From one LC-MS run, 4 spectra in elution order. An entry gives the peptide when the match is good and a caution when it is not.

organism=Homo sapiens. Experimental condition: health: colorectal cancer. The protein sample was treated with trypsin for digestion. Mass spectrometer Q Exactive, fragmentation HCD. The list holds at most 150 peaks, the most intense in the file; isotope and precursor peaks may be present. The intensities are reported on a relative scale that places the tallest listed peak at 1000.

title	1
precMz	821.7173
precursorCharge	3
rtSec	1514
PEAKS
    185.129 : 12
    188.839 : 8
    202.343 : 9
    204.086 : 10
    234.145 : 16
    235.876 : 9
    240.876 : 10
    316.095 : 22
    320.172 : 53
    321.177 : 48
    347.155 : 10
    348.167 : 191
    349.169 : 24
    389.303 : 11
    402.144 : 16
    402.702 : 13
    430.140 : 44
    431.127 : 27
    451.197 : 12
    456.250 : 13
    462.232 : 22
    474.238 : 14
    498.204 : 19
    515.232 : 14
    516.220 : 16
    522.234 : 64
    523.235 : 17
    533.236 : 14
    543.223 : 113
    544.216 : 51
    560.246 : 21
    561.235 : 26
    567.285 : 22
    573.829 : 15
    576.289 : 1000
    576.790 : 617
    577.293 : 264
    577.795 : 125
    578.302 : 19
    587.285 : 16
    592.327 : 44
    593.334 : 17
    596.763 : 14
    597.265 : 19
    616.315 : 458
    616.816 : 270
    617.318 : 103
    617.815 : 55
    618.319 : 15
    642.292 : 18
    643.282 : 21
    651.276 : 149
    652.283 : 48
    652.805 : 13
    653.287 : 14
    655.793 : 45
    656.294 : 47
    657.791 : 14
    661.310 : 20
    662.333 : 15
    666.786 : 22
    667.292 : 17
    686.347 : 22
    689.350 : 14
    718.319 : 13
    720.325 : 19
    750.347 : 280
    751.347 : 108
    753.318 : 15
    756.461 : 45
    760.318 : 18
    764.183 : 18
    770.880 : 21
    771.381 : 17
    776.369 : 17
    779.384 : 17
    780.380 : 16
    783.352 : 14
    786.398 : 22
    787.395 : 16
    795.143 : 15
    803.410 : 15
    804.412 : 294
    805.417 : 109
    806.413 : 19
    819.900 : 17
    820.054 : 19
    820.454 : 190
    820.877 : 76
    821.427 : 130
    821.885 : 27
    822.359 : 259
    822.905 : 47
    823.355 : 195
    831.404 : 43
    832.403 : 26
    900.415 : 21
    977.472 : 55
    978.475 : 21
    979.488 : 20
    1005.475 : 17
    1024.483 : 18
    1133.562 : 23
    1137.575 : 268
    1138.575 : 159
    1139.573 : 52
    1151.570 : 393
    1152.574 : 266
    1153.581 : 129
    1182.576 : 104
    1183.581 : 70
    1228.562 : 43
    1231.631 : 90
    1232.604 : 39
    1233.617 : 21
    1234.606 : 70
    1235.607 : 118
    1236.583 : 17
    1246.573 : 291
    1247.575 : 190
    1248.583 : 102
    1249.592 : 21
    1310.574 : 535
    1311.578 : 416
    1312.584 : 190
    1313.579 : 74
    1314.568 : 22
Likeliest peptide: no peptide assigned

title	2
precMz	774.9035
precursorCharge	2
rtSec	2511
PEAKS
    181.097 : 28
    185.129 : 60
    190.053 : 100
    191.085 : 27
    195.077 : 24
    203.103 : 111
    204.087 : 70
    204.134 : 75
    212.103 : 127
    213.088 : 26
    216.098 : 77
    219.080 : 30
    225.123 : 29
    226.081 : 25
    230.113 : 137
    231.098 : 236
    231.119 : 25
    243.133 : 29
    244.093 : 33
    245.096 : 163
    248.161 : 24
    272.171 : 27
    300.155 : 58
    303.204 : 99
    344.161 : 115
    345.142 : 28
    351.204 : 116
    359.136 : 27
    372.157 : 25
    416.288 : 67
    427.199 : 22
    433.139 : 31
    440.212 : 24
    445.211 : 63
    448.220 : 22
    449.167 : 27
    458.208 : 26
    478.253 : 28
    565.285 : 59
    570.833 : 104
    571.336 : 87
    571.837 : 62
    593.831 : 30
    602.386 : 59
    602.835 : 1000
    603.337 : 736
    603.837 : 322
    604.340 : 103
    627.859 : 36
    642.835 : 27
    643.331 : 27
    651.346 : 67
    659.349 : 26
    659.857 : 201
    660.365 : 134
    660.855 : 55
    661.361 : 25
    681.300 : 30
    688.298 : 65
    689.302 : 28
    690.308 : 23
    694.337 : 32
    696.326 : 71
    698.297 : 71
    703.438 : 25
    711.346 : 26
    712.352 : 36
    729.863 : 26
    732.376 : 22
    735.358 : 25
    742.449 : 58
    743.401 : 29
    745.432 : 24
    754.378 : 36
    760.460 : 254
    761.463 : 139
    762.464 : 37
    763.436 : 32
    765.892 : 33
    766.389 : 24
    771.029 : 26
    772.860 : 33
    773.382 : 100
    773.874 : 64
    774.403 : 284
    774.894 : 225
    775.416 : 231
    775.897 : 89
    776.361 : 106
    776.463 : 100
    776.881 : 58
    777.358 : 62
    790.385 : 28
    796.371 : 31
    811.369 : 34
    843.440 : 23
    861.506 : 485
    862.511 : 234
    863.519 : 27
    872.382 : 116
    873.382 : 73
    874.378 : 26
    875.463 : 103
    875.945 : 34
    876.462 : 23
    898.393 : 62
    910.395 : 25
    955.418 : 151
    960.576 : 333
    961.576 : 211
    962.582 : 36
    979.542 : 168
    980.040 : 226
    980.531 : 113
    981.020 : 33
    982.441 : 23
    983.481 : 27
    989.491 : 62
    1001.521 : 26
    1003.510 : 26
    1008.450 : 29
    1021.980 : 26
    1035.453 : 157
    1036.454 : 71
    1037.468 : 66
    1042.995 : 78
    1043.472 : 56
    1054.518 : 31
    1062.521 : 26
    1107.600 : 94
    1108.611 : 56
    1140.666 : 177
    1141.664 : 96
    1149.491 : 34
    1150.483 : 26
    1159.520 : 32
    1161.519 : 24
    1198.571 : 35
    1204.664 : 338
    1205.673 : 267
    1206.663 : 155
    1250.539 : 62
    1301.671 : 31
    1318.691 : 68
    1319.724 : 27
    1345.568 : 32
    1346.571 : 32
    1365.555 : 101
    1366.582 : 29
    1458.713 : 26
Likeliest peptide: TQ[Deamidated]NPM[Oxidation]VTGTSVLGVK (prob. 0.80); else TQNPM[Oxidation]VTGTSVLGVK with an M+1 precursor (prob. 0.15); else TQN[Deamidated]PM[Oxidation]VTGTSVLGVK (prob. 0.05)
Protein match: Proteasome subunit beta type-4 (PSMB4, P28070)
Fragment ions (first sequence): 303.204 = y3 | 416.288 = y4 | 602.386 = y6 | 703.438 = y7 | 760.460 = y8 | 861.506 = y9 | 960.576 = y10 | 1107.600 = y11 | 1204.664 = y12 | 602.835 = y12^2 | 659.857 = y13^2 | 231.098 = b2 | 345.142 = b3 | 688.298 = b6 | 742.449 = y8-H2O | 1140.666 = y12-CH4SO | 570.833 = y12-CH4SO^2 | 593.831 = y12-H2O^2 | 1301.671 = y13-NH3 | 627.859 = y13-CH4SO^2 | 651.346 = y13-NH3^2 | 213.088 = b2-H2O | 203.103 = a2 | 765.892 = prec-H2O^2 | 212.103 = internal NP | 216.098 = internal Q[Deamidated]N-CO | 244.093 = internal Q[Deamidated]N | 245.096 = internal PM[Oxidation] | 359.136 = internal NPM[Oxidation] | 445.211 = internal PM[Oxidation]VT | 458.208 = internal NPM[Oxidation]V | 571.336 = y12-CH4SO^2 M+1 | 571.837 = y12-CH4SO^2 M+2 | 603.337 = y12^2 M+1 | 603.837 = y12^2 M+2 | 604.340 = y12^2 M+3 | 660.365 = y13^2 M+1 | 689.302 = b6 M+1 | 690.308 = b6 M+2 | 761.463 = y8 M+1 | 762.464 = y8 M+2 | 766.389 = prec-H2O^2 M+1 | 862.511 = y9 M+1 | 863.519 = y9 M+2 | 961.576 = y10 M+1 | 962.582 = y10 M+2 | 1108.611 = y11 M+1 | 1141.664 = y12-CH4SO M+1 | 1205.673 = y12 M+1

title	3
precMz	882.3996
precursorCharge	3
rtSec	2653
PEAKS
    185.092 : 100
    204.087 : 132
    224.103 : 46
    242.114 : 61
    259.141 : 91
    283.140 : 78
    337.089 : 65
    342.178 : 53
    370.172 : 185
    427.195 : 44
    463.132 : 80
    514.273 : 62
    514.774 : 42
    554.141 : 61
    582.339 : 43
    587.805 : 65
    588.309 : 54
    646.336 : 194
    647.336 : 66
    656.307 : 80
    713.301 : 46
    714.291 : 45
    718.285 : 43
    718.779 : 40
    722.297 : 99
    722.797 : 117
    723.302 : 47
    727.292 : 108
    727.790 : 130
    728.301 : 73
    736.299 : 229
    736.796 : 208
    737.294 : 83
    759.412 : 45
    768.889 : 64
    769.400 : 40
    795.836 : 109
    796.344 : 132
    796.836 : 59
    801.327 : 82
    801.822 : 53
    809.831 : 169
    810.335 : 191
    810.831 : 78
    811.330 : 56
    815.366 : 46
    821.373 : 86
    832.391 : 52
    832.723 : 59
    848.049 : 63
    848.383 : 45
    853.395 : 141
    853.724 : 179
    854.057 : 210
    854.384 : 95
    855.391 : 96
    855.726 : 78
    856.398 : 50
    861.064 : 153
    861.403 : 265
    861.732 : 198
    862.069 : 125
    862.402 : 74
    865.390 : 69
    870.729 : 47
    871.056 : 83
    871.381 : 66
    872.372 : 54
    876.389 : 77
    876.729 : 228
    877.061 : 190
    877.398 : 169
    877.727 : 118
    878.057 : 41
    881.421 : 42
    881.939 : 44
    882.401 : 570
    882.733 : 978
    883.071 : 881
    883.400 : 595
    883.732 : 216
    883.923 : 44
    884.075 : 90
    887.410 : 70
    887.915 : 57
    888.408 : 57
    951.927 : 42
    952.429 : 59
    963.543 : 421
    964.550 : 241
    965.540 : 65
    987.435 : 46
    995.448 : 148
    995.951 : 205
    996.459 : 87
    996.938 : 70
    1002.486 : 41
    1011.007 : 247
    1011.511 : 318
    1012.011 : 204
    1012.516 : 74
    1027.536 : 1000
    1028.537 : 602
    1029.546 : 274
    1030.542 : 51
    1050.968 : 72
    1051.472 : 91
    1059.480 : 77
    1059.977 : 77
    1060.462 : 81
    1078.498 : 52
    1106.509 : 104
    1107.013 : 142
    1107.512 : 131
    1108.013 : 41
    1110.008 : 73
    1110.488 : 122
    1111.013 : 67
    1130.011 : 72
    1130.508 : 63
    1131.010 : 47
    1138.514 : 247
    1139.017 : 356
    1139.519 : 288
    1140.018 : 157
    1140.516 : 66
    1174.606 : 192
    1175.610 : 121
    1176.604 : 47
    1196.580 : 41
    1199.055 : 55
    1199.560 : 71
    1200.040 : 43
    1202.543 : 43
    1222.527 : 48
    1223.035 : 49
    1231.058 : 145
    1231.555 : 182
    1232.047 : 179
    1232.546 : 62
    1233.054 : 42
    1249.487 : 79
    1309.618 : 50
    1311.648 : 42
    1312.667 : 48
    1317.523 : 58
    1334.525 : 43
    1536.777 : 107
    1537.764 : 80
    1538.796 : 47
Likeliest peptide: SPGQGTQSENSC[Carbamidomethyl]THFPGNLPNM[Oxidation]LR (prob. 0.98)
Bond coverage: 13 of 23
Protein match: Interleukin-10 (IL10, P22301)
Peptide ends: one end was not made by the enzyme
Fragment ions: 646.336 = y5 | 759.412 = y6 | 1027.536 = y9 | 514.273 = y9^2 | 1174.606 = y10 | 587.805 = y10^2 | 1311.648 = y11 | 887.410 = y15^2 | 951.927 = y16^2 | 995.448 = y17^2 | 1059.480 = y18^2 | 1110.008 = y19^2 | 1138.514 = y20^2 | 1202.543 = y21^2 | 1231.058 = y22^2 | 185.092 = b2 | 242.114 = b3 | 370.172 = b4 | 427.195 = b5 | 656.307 = b7 | 872.372 = b9 | 1334.525 = b13 | 736.299 = b14^2 | 809.831 = b15^2 | 582.339 = y5-CH4SO | 963.543 = y9-CH4SO | 821.373 = y14-H2O^2 | 1050.968 = y18-NH3^2 | 1106.509 = y20-CH4SO^2 | 1130.011 = y20-NH3^2 | 1199.055 = y22-CH4SO^2 | 1222.527 = y22-NH3^2 | 224.103 = b3-H2O | 727.292 = b14-H2O^2 | 727.790 = b14-NH3^2 | 801.327 = b15-NH3^2 | 342.178 = a4 | 861.064 = prec-CH4SO^3 | 876.389 = prec-H2O^3 | 876.729 = prec-NH3^3 | 882.401 = prec^3 | 283.140 = internal PGQ | 514.774 = y9^2 M+1 | 588.309 = y10^2 M+1 | 647.336 = y5 M+1 | 736.796 = b14^2 M+1 | 737.294 = b14^2 M+2 | 801.822 = b15-NH3^2 M+1 | 810.335 = b15^2 M+1 | 810.831 = b15^2 M+2 | 811.330 = b15^2 M+3 | 861.403 = prec-CH4SO^3 M+1 | 861.732 = prec-CH4SO^3 M+2 | 862.069 = prec-CH4SO^3 M+3 | 877.061 = prec-NH3^3 M+1 | 877.398 = prec-NH3^3 M+2 | 877.727 = prec-NH3^3 M+3 | 882.733 = prec^3 M+1 | 883.071 = prec^3 M+2 | 883.400 = prec^3 M+3 | 887.915 = y15^2 M+1 | 952.429 = y16^2 M+1 | 964.550 = y9-CH4SO M+1 | 995.951 = y17^2 M+1 | 996.459 = y17^2 M+2 | 1028.537 = y9 M+1 | 1029.546 = y9 M+2 | 1030.542 = y9 M+3 | 1051.472 = y18-NH3^2 M+1 | 1059.977 = y18^2 M+1 | 1107.013 = y20-CH4SO^2 M+1 | 1107.512 = y20-CH4SO^2 M+2 | 1108.013 = y20-CH4SO^2 M+3 | 1130.508 = y20-NH3^2 M+1 | 1131.010 = y20-NH3^2 M+2 | 1139.017 = y20^2 M+1 | 1139.519 = y20^2 M+2 | 1140.018 = y20^2 M+3 | 1175.610 = y10 M+1 | 1176.604 = y10 M+2 | 1199.560 = y22-CH4SO^2 M+1 | 1223.035 = y22-NH3^2 M+1 | 1231.555 = y22^2 M+1 | 1232.047 = y22^2 M+2 | 1232.546 = y22^2 M+3

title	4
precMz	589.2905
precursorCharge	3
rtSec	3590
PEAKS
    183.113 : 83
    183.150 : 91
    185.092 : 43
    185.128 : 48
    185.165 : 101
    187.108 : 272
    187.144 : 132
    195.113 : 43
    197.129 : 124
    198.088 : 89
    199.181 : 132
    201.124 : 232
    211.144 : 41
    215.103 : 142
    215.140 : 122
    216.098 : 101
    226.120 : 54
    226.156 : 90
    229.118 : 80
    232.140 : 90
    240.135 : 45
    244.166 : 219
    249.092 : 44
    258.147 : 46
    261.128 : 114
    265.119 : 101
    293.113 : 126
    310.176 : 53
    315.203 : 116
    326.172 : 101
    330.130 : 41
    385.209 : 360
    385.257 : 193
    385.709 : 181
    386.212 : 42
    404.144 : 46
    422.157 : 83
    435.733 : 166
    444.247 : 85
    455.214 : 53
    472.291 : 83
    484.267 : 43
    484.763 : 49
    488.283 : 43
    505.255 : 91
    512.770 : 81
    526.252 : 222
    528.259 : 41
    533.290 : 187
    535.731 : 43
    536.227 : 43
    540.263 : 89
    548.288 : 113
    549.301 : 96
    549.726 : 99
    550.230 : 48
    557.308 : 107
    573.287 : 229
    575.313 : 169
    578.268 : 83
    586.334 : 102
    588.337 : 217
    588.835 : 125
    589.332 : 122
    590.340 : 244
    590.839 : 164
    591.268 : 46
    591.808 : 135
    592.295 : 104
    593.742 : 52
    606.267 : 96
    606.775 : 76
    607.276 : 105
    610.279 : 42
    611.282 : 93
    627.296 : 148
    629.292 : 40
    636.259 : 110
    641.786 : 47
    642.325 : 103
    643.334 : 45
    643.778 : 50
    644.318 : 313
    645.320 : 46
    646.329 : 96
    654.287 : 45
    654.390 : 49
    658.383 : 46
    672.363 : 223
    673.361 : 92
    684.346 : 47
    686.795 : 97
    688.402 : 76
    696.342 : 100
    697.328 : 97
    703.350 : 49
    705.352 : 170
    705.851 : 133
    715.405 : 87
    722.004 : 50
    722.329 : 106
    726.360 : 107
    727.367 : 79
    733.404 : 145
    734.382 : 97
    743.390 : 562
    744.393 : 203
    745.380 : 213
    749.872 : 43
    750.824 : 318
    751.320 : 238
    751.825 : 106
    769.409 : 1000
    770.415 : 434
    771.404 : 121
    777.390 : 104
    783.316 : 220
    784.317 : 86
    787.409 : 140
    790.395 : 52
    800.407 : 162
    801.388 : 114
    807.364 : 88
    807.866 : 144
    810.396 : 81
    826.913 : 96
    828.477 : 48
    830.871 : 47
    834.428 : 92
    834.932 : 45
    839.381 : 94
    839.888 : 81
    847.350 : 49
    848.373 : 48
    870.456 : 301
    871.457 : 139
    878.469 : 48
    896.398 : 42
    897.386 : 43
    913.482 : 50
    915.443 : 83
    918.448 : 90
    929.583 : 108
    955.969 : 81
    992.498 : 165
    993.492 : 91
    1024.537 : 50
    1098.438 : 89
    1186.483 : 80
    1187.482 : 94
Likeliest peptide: AE[Methyl]EYEFLTPVEEAPK (prob. 0.75); else AEEYE[Methyl]FLTPVEEAPK (prob. 0.05); else AEE[Methyl]YEFLTPVEEAPK (prob. 0.05)
Same sequence; the site is what is uncertain.
Protein match: Rho GDP-dissociation inhibitor 1 (ARHGDIA, P52565)
Fragment ions (first sequence): 244.166 = y2 | 315.203 = y3 | 444.247 = y4 | 573.287 = y5 | 672.363 = y6 | 769.409 = y7 | 385.209 = y7^2 | 870.456 = y8 | 435.733 = y8^2 | 215.103 = b2 | 636.259 = b5 | 783.316 = b6 | 896.398 = b7 | 226.156 = y2-H2O | 703.350 = y12-NH3^2 | 187.108 = a2 | 326.172 = internal PVE | 330.130 = internal EEA | 404.144 = internal EYE-H2O | 422.157 = internal EYE | 455.214 = internal PVEE | 526.252 = internal PVEEA | 385.709 = y7^2 M+1 | 386.212 = y7^2 M+2 | 673.361 = y6 M+1 | 770.415 = y7 M+1 | 784.317 = b6 M+1 | 871.457 = y8 M+1